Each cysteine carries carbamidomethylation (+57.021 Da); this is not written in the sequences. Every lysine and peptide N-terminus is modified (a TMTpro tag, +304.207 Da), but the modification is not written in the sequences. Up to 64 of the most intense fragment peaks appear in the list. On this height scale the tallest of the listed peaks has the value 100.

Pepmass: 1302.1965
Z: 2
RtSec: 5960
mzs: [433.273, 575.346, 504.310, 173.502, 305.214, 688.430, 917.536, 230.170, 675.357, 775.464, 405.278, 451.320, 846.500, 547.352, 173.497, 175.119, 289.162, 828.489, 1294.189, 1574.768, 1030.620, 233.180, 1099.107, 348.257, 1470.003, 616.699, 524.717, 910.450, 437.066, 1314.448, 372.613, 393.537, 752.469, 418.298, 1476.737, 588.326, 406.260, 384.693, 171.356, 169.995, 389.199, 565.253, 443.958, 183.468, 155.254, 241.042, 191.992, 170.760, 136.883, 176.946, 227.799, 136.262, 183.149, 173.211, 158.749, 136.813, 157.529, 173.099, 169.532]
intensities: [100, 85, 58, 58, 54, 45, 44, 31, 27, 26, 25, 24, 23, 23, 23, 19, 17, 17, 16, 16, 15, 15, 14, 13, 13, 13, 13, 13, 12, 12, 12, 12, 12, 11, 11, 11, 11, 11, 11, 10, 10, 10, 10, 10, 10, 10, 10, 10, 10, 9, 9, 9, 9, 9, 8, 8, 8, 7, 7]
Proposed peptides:
1. QAALSAALQQSLQNAESWINR (confidence 99%)
PTMs: only the fixed ones
Theoretical neutral mass: 2602.3788 Da
Error: -0.1 ppm
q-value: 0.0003
Protein match: Disco-interacting protein 2 homolog B (Dip2b, A0ABK0M0J6)
Taxon: Rattus norvegicus
Order not shown by the fragments: Q9-E16, W18-I19
Assigned peaks:
175.119 → y1+
289.162 → y2+
305.214 → tag ion
405.278 → a1+
433.273 → b1+
504.310 → b2+
547.352 → a3+
575.346 → b3+
588.326 → y4+
675.357 → y5+
688.430 → b4+
775.464 → b5+
828.489 → b6-H2O+
846.500 → b6+
917.536 → b7+
1030.620 → b8+

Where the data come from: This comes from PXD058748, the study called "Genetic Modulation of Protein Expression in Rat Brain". This sample is of Rattus norvegicus origin. Cleaved with trypsin. Setup: Orbitrap Fusion, HCD.